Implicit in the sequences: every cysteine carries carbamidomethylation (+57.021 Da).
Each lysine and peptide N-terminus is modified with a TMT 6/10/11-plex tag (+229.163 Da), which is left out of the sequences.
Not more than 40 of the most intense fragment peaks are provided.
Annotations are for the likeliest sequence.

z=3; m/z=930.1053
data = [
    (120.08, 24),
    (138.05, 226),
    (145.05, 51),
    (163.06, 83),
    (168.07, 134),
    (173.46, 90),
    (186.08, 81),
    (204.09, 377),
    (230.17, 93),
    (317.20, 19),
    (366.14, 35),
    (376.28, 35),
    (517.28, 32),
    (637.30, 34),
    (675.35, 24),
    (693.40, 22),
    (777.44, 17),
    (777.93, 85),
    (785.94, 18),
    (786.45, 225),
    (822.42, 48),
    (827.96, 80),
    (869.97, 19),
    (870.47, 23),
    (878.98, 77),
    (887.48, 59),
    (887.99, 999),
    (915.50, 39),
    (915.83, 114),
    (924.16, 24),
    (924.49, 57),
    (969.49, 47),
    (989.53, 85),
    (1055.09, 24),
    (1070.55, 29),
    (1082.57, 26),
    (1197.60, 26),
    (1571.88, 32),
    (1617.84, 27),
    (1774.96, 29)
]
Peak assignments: 376.28: y1, 317.20: b1, 517.28: b3, 675.35: b5, 822.42: b6, 969.49: b7, 1082.57: b8, 138.05: HexNAc fragment, 168.07: HexNAc-2H2O, 186.08: HexNAc-H2O, 204.09: HexNAc, 366.14: HexHexNAc, 786.45: Y0 2+, 887.99: Y1 2+, 989.53: Y2 2+, 1070.55: Y3 2+, 1571.88: Y0, 1774.96: Y1, 120.08: immonium F, 230.17: intact tag
Possible sequences:
1) SAEGTFFIN[Glycan:HexNAc2Hex5]K [90%]
PTMs: an N-glycan of composition HexNAc2Hex5 on N9; Theoretical neutral mass: 2787.2990 Da; Error: -1.8 ppm; Explained intensity: 73%; Backbone bonds with an ion: 7 of 9; Protein's organism: Homo sapiens; Precursor neutral mass: 2787.294 Da; Residues the ladder does not order: A2-E3, G4-T5

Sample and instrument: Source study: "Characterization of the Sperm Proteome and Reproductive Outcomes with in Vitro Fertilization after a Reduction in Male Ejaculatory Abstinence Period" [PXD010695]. Species sampled: Homo sapiens. Sample conditions: material: sperm from semen; clinical group: normal. The digestion used trypsin. These are HCD spectra acquired on Orbitrap Fusion.